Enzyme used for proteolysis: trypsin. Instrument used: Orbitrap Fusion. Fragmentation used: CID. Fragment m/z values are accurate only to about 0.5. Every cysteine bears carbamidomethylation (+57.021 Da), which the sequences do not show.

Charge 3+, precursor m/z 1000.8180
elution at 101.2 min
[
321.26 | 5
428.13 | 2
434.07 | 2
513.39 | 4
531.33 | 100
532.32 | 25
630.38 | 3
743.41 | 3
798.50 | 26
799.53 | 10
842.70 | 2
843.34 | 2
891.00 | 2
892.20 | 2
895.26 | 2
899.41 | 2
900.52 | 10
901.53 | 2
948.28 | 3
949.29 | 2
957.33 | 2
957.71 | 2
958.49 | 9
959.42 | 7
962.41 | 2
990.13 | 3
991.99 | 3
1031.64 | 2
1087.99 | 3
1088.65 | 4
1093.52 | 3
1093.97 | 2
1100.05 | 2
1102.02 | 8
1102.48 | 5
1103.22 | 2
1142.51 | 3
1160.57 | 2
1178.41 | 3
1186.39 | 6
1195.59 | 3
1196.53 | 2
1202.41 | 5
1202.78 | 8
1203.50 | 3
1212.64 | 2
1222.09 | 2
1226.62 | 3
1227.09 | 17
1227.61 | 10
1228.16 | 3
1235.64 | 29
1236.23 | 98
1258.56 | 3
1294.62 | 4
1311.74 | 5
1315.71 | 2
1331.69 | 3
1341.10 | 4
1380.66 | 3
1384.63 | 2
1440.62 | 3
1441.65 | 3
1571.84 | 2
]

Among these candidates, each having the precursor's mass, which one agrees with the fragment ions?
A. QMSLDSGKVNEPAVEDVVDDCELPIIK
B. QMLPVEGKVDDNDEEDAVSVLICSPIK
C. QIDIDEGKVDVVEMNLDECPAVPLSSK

Best fit: C

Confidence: 0.99
Ion assignments: 321.26 -> y3 +SSK, 531.33 -> y5 +PL, 630.38 -> y6 +V, 798.50 -> y8 +PA, 958.49 -> y9 +C, 1202.78 -> y11 +DE, 1315.71 -> y12 +L, 899.41 -> b8, 1212.64 -> b11 +VDV, 1311.74 -> b12 +V, 1440.62 -> b13 +E, 1571.84 -> b14 +M, 843.34 -> b15^2+ +N, 1102.02 -> b19^2+, 1235.64 -> b22^2+ +PAV, 513.39 -> y5-H2O, 1195.59 -> b11-NH3, 891.00 -> b16-H2O^2+, 1226.62 -> b22-H2O^2+, 1331.69 -> b24-H2O^2+, 532.32 -> y5 M+1, 799.53 -> y8 M+1, 959.42 -> y9 M+1, 1196.53 -> b11-NH3 M+1, 1441.65 -> b13 M+1